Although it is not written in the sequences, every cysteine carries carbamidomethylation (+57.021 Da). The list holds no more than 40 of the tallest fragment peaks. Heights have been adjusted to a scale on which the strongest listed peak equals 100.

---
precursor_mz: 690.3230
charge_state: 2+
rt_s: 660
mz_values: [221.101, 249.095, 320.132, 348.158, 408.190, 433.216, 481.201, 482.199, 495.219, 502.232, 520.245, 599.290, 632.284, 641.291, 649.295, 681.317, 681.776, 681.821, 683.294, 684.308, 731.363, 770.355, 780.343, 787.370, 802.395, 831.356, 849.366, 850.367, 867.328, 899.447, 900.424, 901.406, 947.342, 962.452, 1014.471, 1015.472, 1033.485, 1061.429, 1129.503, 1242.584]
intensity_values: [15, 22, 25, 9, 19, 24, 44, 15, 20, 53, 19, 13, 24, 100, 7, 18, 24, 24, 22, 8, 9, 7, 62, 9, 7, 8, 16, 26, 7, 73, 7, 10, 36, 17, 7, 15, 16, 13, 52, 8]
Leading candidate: HLDDPAGQEIER
How sure: almost certain, 99%
Next best: none found
Formula: C57H90N18O22
Mass error: -11.8 ppm
Matched intensity: 30%
Stretches of unproven order: G7-E9, I10-R12
Assignments:
b3-H2O	348.158
b4	481.201
b9 2+	482.199
b6	649.295
parent-H2O 2+	681.317
parent-NH3 2+	681.821
y6	731.363
y7	802.395
y8	899.447
y9	1014.471
y10	1129.503
y11	1242.584

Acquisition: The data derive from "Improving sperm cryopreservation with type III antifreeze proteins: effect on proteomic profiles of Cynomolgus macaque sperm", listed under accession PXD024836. The sample was digested using trypsin. Instrument used: timsTOF Pro.